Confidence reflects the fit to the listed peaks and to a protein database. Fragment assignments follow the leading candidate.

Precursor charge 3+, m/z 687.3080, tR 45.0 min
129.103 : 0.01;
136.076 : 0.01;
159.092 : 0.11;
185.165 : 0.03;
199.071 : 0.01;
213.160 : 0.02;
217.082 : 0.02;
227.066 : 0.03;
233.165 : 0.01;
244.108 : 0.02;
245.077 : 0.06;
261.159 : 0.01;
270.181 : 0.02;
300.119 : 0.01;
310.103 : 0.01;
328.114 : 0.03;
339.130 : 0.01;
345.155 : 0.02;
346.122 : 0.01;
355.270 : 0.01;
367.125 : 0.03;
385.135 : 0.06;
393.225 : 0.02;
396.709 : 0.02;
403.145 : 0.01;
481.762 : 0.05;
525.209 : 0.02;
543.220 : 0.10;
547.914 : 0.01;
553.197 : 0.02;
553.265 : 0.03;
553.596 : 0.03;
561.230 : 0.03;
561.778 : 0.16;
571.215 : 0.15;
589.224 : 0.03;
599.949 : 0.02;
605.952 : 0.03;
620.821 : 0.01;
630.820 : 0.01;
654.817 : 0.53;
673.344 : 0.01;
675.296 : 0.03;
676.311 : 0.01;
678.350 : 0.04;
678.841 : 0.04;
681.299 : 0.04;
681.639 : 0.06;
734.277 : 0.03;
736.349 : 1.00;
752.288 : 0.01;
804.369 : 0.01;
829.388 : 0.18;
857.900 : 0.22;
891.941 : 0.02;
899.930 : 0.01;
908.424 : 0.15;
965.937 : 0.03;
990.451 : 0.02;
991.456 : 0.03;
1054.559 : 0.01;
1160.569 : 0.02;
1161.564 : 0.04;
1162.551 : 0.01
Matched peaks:
  393.225 y3 +FAR
  396.709 y6 2+ +QRD
  481.762 y8 2+ +GI
  561.778 y9 2+ +C[Carbamidomethyl]
  654.817 y10 2+ +W
  736.349 y11 2+ +Y
  829.388 y12 2+ +W
  857.900 y13 2+ +G
  908.424 y14 2+ +T
  605.952 y14 3+
  965.937 y15 2+ +D
  245.077 b2 +ED
  346.122 b3 +T
  403.145 b4 +G
  589.224 b5 +W
  752.288 b6 +Y
  553.265 y9-NH3 2+
  227.066 b2-H2O
  328.114 b3-H2O
  385.135 b4-H2O
  571.215 b5-H2O
  734.277 b6-H2O
  217.082 a2
  561.230 a5
  681.299 prec-H2O 3+
  244.108 internal GW
  345.155 internal TGW
  136.076 immonium Y
  159.092 immonium W
  681.639 prec-H2O 3+ M+1
ID: EDTGWYWC[Carbamidomethyl]GIQRDFAR
Assignment confidence: 99%
Molecular formula: C92H126N26O27S | Mass error: +0.7 ppm | Explained intensity: 81% | Neutral mass: 2058.902 Da

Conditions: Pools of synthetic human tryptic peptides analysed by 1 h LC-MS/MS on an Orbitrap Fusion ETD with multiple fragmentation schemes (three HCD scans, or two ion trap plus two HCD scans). The technique used to fragment the peptides was HCD. No biological sample was used; the peptides were synthesised.